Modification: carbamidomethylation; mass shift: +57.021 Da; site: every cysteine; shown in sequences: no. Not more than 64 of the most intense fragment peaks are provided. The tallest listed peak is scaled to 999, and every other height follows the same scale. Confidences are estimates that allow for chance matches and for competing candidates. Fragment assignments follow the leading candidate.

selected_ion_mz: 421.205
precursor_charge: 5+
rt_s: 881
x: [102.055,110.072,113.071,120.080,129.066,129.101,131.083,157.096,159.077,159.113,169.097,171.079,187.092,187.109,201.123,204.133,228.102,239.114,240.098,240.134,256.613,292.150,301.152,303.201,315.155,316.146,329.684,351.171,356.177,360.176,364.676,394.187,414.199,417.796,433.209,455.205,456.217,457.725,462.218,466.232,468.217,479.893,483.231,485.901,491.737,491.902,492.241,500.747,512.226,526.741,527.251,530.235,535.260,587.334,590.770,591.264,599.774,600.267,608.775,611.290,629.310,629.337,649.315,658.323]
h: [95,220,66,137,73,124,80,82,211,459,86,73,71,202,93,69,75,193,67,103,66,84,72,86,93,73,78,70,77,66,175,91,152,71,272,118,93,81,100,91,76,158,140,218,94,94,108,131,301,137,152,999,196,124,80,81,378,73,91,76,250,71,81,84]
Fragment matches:
204.133  y2
303.201  y3
587.334  y5
329.684  y6^2
466.232  y9^2
500.747  y10^2
608.775  y12^2
658.323  y13^2
468.217  y14^3
491.902  y15^3
239.114  b2
530.235  b5
629.310  b6
315.155  b6^2
394.187  b8^2
129.101  y1-18
187.109  y2-17
414.199  y8-17^2
457.725  y9-17^2
491.737  y10-18^2
492.241  y10-17^2
535.260  y11-18^2
599.774  y12-18^2
600.267  y12-17^2
649.315  y13-18^2
455.205  b4-18
228.102  b4-18^2
512.226  b5-18
256.613  b5-18^2
611.290  b6-18
417.796  p-17^5
131.083  internal-AS-28
157.096  internal-GV
159.077  internal-AS
102.055  immonium E
110.072  immonium H
120.080  immonium F
Best hit: HTFSGVASVESS(-h2o)SGEAFHVGK - 45% / HTFSGVASVE(-h2o)SSSGEAFHVGK - 15% / HTFSGVASVES(-h2o)SSGEAFHVGK - 10% / HTFSGVASVESSSGE(-h2o)AFHVGK - 10%
The fragments leave the site open.
Precursor neutral mass: 2100.989 Da

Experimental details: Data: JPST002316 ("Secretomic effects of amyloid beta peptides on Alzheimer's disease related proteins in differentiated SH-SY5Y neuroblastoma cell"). The sample material stems from Homo sapiens. Recorded for this sample: strain: SH-SY5Y; material: culture medium (secretome); treatment: none; medium: DMEM with 10% FBS; method: nanoLC ZenoTOF 7600 DDA. Proteins were digested with trypsin. Fragmentation method: HCD.